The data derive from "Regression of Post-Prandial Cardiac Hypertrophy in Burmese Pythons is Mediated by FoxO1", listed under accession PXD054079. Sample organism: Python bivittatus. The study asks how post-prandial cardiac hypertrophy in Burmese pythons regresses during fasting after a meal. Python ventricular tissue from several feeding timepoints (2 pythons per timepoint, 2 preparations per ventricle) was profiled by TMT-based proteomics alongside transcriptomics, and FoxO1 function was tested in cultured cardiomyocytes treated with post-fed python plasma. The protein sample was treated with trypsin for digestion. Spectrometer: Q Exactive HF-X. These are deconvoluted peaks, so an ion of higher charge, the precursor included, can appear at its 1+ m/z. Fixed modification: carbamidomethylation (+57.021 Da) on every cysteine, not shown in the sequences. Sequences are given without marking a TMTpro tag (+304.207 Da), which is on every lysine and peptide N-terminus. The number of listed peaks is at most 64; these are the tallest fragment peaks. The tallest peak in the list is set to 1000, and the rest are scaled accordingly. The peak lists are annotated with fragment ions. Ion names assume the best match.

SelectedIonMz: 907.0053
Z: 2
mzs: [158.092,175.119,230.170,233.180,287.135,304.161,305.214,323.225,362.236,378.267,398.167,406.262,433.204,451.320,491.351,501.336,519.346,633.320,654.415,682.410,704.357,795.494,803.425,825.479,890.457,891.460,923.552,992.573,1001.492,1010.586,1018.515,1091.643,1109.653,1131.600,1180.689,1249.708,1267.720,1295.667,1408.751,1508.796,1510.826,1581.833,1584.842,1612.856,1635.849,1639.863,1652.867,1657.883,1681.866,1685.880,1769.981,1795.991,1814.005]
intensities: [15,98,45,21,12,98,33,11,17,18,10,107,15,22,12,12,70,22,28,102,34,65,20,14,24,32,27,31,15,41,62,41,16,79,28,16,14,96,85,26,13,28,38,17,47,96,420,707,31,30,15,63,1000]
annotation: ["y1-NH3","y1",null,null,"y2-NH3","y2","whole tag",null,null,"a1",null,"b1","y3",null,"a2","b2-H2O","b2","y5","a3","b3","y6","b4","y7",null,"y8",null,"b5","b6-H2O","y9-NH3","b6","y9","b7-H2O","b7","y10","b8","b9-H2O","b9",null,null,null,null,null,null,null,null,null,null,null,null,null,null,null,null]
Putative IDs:
1) TLYLQSVASIEER: very strong
Modified residues: only the fixed ones | Elemental formula: C74[13C]7H134N18[15N]2O26 | Calculated monoisotopic mass: 1811.9954 Da | Precursor error: +0.4 ppm | Intensity explained: 29% | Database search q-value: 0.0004 | Protein: NEDD8-activating enzyme E1 catalytic subunit (UBA3, A0A9F5J8B1) | Residues: 434-446 | Protein's organism: Python bivittatus | Measured neutral mass: 1811.996 Da | Stretches of unproven order: none